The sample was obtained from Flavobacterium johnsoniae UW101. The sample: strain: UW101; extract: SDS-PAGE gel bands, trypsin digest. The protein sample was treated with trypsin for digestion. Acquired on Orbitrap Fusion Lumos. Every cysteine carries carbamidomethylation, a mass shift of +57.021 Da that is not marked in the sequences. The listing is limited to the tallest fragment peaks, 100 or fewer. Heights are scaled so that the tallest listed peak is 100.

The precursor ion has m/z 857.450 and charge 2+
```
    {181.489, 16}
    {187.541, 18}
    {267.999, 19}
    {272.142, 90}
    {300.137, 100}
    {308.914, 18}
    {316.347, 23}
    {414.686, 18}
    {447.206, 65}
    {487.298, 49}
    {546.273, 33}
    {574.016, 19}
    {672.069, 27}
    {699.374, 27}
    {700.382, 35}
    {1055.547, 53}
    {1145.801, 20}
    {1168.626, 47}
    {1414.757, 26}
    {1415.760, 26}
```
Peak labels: 487.30 (y4), 699.37 (y6 +PD), 1055.55 (y9 +NEL), 1168.63 (y10 +I), 1414.76 (y12 +FV), 300.14 (b2 +[+26.0157]-CI), 447.21 (b3 +F), 546.27 (b4 +V), 272.14 (a2), 1415.76 (y12 iso1)
Putative IDs:
  [+26.0157]-CIFVINELPDLQAR 0.40
Measured neutral mass: 1712.885 Da